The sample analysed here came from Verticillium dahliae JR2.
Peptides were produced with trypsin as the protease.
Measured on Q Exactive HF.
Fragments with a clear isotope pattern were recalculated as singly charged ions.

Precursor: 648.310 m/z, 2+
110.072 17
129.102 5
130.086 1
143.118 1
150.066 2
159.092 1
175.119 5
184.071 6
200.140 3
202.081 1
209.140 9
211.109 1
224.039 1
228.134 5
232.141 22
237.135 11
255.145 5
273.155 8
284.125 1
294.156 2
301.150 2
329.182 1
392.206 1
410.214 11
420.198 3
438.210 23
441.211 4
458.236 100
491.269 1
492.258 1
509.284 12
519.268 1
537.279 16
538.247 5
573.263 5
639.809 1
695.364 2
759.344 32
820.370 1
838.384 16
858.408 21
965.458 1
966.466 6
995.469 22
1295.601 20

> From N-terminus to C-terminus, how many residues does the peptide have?
A total of 12 residues.

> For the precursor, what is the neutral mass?
Applying (m/z − 1.00728) × 2 yields 1294.605 Da.

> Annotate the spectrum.
175.12: y1 +R, 232.14: y2 +G, 458.24: y4 +PE, 573.26: y5 +D, 759.34: y6 +W, 858.41: y7 +V, 995.47: y8 +H, 202.08: b3 +GSG, 301.15: b4 +V, 438.21: b5 +H, 537.28: b6 +V, 838.38: b8 +WD, 441.21: y4-NH3, 184.07: b3-H2O, 420.20: b5-H2O, 519.27: b6-H2O, 820.37: b8-H2O, 273.16: a4, 410.21: a5, 509.28: a6, 209.14: internal-VH-CO, 237.14: internal-VH, 284.13: internal-PEG, 294.16: internal-GVH, 110.07: H immonium, 159.09: W immonium

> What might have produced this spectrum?
GSGVHVWDPEGR
Reliability: very strong

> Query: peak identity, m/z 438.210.
That's b5 at m/z 438.210, in other words the first 5 residues (GSGVH), charge 1+.

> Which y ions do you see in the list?
y1, y2, y4, y5, y6, y7 and y8.